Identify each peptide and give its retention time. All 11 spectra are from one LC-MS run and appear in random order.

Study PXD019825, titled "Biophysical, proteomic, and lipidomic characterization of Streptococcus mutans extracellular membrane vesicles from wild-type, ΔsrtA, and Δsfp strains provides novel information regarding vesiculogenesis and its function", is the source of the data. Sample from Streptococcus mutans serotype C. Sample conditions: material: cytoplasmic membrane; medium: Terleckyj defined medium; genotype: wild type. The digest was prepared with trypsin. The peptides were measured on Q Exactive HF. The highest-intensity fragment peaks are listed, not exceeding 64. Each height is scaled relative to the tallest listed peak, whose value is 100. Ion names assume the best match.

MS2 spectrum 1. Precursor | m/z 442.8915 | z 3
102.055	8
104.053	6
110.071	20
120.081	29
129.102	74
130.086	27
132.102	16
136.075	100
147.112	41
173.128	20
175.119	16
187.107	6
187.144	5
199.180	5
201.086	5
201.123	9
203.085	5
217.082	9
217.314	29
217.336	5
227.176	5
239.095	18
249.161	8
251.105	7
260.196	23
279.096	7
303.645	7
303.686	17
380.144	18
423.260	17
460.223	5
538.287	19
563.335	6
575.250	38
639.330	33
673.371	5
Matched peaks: 147.112 [y1 +K], 260.196 [y2 +L], 423.260 [y3 +Y], 538.287 [y4 +D], 639.330 [y5 +T], 460.223 [b4], 575.250 [b5 +D], 129.102 [y1-H2O], 130.086 [y1-NH3], 201.086 [AE internal], 203.085 [MA internal], 217.082 [TD internal], 279.096 [DY internal], 380.144 [TDY internal], 102.055 [immonium E], 104.053 [immonium M], 136.075 [immonium Y]
Call: KMAEDLTDYLK
Assignment confidence: very high
Alternatives: none
Retention time: 59.5 min

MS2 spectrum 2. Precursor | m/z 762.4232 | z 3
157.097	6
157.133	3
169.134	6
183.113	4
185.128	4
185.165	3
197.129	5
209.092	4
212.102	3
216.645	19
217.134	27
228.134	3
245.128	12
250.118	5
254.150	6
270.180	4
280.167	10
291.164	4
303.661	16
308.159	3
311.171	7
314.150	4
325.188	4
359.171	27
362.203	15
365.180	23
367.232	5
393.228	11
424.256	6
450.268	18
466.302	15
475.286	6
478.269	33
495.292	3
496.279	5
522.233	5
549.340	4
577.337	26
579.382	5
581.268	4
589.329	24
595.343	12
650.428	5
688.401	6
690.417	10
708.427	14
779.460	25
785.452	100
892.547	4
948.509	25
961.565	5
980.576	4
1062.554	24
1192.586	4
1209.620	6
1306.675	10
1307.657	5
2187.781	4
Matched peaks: 291.164 [y3 +GSK], 362.203 [y4 +A], 475.286 [y5 +L], 589.329 [y6 +N], 688.401 [y7 +V], 785.452 [y8 +P], 393.228 [y8++], 948.509 [y9 +Y], 1062.554 [y10 +N], 1209.620 [y11 +F], 1306.675 [y12 +P], 496.279 [b5], 595.343 [b6 +V], 708.427 [b7 +L], 779.460 [b8 +A], 892.547 [b9 +I], 1192.586 [y11-NH3], 209.092 [b2-H2O], 308.159 [b3-H2O], 365.180 [b4-H2O], 478.269 [b5-H2O], 577.337 [b6-H2O], 690.417 [b7-H2O], 961.565 [b10-H2O], 157.097 [VG internal], 157.133 [LA-CO internal], 169.134 [PV-CO internal], 185.128 [LA internal], 197.129 [PV internal], 217.134 [PF-CO internal], 228.134 [NL internal], 245.128 [PF internal], 254.150 [PVG internal], 270.180 [VGL internal], 311.171 [PVN internal], 359.171 [PFN internal], 367.232 [PVGL internal], 424.256 [PVNL internal], 466.302 [PVGLV internal], 495.292 [PVNLA internal], 522.233 [PFNY internal], 579.382 [PVGLVL internal]
Call: EPVGLVLAISPFNYPVNLAGSK
Assignment confidence: very high
Alternatives: none
Retention time: 127.4 min

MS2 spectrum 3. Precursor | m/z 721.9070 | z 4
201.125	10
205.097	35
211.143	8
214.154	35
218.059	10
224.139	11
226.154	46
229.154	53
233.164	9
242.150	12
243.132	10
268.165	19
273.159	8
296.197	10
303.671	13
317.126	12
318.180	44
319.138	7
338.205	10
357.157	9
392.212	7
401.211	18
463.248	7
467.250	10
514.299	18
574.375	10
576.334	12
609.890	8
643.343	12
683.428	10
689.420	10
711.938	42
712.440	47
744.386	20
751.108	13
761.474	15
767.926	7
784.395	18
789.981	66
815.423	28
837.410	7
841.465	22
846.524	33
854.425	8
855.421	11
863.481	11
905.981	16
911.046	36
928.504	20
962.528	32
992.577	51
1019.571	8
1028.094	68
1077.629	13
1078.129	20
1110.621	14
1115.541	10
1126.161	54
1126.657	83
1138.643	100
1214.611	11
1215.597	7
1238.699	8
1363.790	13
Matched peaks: 574.375 [y10++], 609.890 [y11++ +A], 683.428 [y12++ +F], 711.938 [y13++ +G], 761.474 [y14++ +V], 789.981 [y15++ +G], 846.524 [y16++ +L], 911.046 [y17++ +E], 992.577 [y18++ +Y], 1028.094 [y19++ +A], 1077.629 [y20++ +V], 1126.161 [y21++ +P], 751.108 [y21+++], 205.097 [b2 +GF], 318.180 [b3 +I], 268.165 [PVA internal], 317.126 [VGC[Carbamidomethyl] internal], 357.157 [C[Carbamidomethyl]PV internal], 712.440 [y13++ M+1], 1078.129 [y20++ M+1], 1126.657 [y21++ M+1]
Call: GFIVGC[Carbamidomethyl]PVAYELGVGFAPVRKPGKLPR
Assignment confidence: very high
Alternatives: none
Likely also present: QIIEFGNPKPLLATEIPER, 3+, precursor 722.41. Ions: 242.150 [b2], 401.211 [y3], 514.299 [y4], 643.343 [y5], 744.386 [y6], 815.423 [y7], 928.504 [y8], 1138.643 [y10], 1363.790 [y12]
Retention time: 84.0 min

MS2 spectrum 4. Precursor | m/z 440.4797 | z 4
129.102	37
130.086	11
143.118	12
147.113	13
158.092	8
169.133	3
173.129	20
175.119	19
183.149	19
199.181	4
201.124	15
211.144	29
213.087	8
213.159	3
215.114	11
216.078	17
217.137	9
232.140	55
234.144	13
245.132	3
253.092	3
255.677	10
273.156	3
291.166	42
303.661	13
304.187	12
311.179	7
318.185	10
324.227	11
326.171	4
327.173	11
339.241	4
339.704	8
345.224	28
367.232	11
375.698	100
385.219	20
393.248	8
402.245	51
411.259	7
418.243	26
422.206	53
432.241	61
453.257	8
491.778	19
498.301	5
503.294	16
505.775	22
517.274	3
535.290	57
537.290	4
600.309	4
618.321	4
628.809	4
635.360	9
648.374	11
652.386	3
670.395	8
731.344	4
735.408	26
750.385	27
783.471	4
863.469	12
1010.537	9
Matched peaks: 175.119 [y1 +R], 232.140 [y2 +G], 345.224 [y3 +L], 402.245 [y4 +G], 503.294 [y5 +T], 618.321 [y6 +D], 385.219 [b3 +LRD], 498.301 [b4 +I], 635.360 [b5 +H], 318.185 [b5++], 750.385 [b6 +D], 375.698 [b6++], 863.469 [b7 +L], 432.241 [b7++], 1010.537 [b8 +F], 505.775 [b8++], 628.809 [b10++ +MD], 158.092 [y1-NH3], 215.114 [y2-NH3], 600.309 [y6-H2O], 731.344 [y7-H2O], 253.092 [HD internal]
Call: LRDIHDLFMDTGLGR
Assignment confidence: very high
Alternatives: none
Likely also present: MKPLISIIMGSK, 3+, precursor 439.93. Ions: 147.113 [y1], 234.144 [y2], 291.166 [y3], 422.206 [y4], 535.290 [y5], 648.374 [y6], 670.395 [b6], 735.408 [y7]
Retention time: 78.9 min

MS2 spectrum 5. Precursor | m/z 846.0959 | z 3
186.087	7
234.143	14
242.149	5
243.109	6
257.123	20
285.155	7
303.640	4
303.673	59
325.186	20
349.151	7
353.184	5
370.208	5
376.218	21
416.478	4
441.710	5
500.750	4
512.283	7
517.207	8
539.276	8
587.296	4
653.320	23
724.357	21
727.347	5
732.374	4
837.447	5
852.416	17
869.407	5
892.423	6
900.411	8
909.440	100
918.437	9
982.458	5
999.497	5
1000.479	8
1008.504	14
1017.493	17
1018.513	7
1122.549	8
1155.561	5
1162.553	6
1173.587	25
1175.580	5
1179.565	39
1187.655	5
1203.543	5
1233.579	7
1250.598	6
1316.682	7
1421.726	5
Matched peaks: 234.143 [y2 +SK], 376.218 [y4 +AA], 539.276 [y5 +Y], 653.320 [y6 +N], 724.357 [y7 +A], 852.416 [y8 +Q], 909.440 [y9 +G], 1008.504 [y10 +V], 1122.549 [y11 +N], 1179.565 [y12 +G], 1250.598 [y13 +A], 186.087 [b2 +QG], 257.123 [b3 +A], 370.208 [b4 +I], 918.437 [b9], 1017.493 [b10 +V], 1173.587 [b12 +VG], 892.423 [y9-NH3], 1162.553 [y12-NH3], 1233.579 [y13-NH3], 353.184 [b4-NH3], 727.347 [b7-NH3], 900.411 [b9-H2O], 999.497 [b10-H2O], 1000.479 [b10-NH3], 1155.561 [b12-H2O], 242.149 [GAI internal], 243.109 [AGN internal], 285.155 [VGQ internal], 349.151 [ANY internal]
Call: QGAIINM[Oxidation]SSVVGLAGNVGQANYAASK
Assignment confidence: very high
Alternatives: none
Retention time: 80.5 min

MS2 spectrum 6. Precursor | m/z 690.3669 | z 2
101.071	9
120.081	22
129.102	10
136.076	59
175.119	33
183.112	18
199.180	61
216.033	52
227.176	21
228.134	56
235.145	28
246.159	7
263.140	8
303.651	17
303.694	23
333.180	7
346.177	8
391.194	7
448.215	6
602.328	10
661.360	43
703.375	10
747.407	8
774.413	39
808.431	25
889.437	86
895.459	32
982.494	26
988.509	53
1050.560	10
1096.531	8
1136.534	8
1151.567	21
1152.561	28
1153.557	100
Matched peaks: 175.119 [y1 +R], 661.360 [y6], 808.431 [y7 +F], 895.459 [y8 +S], 982.494 [y9 +S], 1096.531 [y10 +N], 1153.557 [y11 +G], 227.176 [b2 +IL], 1136.534 [y11-NH3], 199.180 [a2], 101.071 [immonium Q], 120.081 [immonium F]
Call: ILGNSSFSQTGLR
Assignment confidence: very high
Alternatives: none
Retention time: 51.9 min

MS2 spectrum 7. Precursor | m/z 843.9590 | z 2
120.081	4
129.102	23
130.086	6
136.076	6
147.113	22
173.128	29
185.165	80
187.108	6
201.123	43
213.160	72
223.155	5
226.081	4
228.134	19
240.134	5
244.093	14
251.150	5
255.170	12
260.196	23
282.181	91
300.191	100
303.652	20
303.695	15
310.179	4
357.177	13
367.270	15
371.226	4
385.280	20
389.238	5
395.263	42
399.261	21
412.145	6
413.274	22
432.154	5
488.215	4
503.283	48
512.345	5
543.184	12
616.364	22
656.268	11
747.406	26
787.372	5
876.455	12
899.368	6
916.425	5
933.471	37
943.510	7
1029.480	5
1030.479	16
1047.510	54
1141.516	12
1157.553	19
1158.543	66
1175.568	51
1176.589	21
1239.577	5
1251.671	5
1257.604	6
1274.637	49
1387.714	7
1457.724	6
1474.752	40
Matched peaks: 147.113 [y1 +K], 260.196 [y2 +L], 389.238 [y3 +E], 503.283 [y4 +N], 616.364 [y5 +I], 747.406 [y6 +M], 876.455 [y7 +E], 933.471 [y8 +G], 1047.510 [y9 +N], 1175.568 [y10 +Q], 1274.637 [y11 +V], 1387.714 [y12 +L], 1474.752 [y13 +S], 213.160 [b2 +IV], 300.191 [b3 +S], 413.274 [b4 +L], 512.345 [b5 +V], 129.102 [y1-H2O], 130.086 [y1-NH3], 371.226 [y3-H2O], 1030.479 [y9-NH3], 1157.553 [y10-H2O], 1158.543 [y10-NH3], 1257.604 [y11-NH3], 1457.724 [y13-NH3], 282.181 [b3-H2O], 395.263 [b4-H2O], 185.165 [a2], 385.280 [a4], 173.128 [SL-CO internal], 187.108 [VS internal], 201.123 [SL internal], 226.081 [NE-H2O internal], 228.134 [VQ internal], 244.093 [NE internal], 357.177 [INE internal], 399.261 [VSLV internal], 432.154 [NGEM internal], 488.215 [EMIN internal]
Call: IVSLVQNGEMINELK
Assignment confidence: very high
Alternatives: none
Retention time: 79.8 min

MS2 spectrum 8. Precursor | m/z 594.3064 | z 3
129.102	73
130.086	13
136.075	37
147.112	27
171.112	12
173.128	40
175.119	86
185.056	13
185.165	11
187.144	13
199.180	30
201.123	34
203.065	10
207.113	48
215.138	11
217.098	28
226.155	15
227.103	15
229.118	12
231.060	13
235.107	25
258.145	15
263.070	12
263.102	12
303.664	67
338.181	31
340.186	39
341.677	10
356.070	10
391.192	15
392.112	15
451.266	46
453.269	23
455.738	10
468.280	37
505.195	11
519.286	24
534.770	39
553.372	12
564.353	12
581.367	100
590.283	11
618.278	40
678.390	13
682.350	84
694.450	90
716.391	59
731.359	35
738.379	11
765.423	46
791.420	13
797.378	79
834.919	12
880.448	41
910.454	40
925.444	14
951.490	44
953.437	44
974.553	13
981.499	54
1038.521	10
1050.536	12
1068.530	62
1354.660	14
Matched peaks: 175.119 [y1 +R], 338.181 [y2 +Y], 451.266 [y3 +I], 564.353 [y4 +L], 678.390 [y5 +N], 765.423 [y6 +S], 880.448 [y7 +D], 951.490 [y8 +A], 618.278 [b5], 731.359 [b6 +I], 199.180 [a2], 590.283 [a5], 392.112 [M[Oxidation]DE internal], 505.195 [IM[Oxidation]DE internal], 136.075 [immonium Y]
Call: LIM[Oxidation]DEIVADSNLIYR
Assignment confidence: high
Alternatives: none
Likely also present: KPEILIFDDSFSALDYKTDR, 4+, precursor 594.06. Ions: 226.155 [b2], 391.192 [y3], 468.280 [b4], 519.286 [y4], 581.367 [b5], 682.350 [y5], 694.450 [b6], 797.378 [y6], 910.454 [y7], 981.499 [y8], 1068.530 [y9]
Retention time: 90.7 min

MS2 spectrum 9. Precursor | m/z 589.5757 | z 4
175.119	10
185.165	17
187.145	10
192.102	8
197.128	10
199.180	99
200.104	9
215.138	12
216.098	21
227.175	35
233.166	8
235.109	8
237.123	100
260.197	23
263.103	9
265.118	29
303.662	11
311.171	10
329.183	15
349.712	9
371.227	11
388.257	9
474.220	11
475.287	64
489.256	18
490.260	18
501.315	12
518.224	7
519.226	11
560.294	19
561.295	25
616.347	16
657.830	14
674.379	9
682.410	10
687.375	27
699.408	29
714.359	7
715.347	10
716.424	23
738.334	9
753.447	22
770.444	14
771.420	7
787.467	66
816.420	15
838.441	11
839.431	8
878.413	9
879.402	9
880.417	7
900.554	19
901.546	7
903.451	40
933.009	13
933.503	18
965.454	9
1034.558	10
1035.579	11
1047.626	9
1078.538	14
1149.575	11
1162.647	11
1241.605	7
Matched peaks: 260.197 [y2 +LK], 388.257 [y3 +Q], 475.287 [y4 +S], 716.424 [y6 +QL], 787.467 [y7 +A], 900.554 [y8 +L], 1047.626 [y9 +F], 1162.647 [y10 +D], 933.009 [y16++], 227.175 [b2 +LL], 371.227 [y3-NH3], 699.408 [y6-NH3], 349.712 [y6-H2O++], 770.444 [y7-NH3], 199.180 [a2], 311.171 [QLS-H2O internal], 329.183 [QLS internal], 474.220 [TDKE internal], 933.503 [y16++ M+1]
Call: LLTYTDKETKDFLAQLSQLK
Assignment confidence: very high
Alternatives: none
Likely also present: KTPLLEALSEADNVLR, 3+, precursor 590.33. Ions: 175.119 [y1], 501.315 [y4], 682.410 [b6], 687.375 [y6], 753.447 [b7], 816.420 [y7], 903.451 [y8]
Retention time: 98.2 min

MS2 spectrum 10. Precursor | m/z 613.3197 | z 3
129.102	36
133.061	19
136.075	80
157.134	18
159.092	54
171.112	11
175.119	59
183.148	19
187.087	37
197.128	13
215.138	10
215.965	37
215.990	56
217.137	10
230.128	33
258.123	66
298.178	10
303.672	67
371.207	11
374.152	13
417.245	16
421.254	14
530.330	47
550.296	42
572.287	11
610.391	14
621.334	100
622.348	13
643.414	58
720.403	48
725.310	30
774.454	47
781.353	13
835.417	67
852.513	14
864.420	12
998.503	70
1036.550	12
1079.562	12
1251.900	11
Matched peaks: 175.119 [y1 +R], 421.254 [y3 +VF], 550.296 [y4 +E], 621.334 [y5 +A], 720.403 [y6 +V], 258.123 [b2 +AW], 371.207 [b3 +I], 230.128 [a2], 171.112 [VA internal], 136.075 [immonium Y], 159.092 [immonium W]
Call: AWIASTPIYDVAEVFR
Assignment confidence: very high
Alternatives: none
Retention time: 122.2 min

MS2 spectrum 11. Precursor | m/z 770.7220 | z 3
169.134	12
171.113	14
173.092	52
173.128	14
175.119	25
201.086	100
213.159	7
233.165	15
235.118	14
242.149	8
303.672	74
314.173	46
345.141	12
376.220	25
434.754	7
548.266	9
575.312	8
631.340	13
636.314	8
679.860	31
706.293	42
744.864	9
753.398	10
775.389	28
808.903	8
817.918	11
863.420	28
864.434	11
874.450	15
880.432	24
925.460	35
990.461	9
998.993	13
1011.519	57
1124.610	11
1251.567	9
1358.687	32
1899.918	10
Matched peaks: 376.220 [y4], 775.389 [y8], 874.450 [y9 +V], 1011.519 [y10 +H], 1124.610 [y11 +I], 631.340 [y12++ +H], 679.860 [y13++ +P], 753.398 [y14++ +F], 925.460 [y17++ +SQE], 998.993 [y18++ +F], 201.086 [b2 +AE], 314.173 [b3 +L], 548.266 [b5 +FS], 817.918 [b14++], 808.903 [b14-H2O++], 173.092 [a2], 235.118 [PH internal], 345.141 [SQE internal]
Call: AELFSQEFPHIHVVQGDGTAK
Assignment confidence: very high
Alternatives: none
Retention time: 68.1 min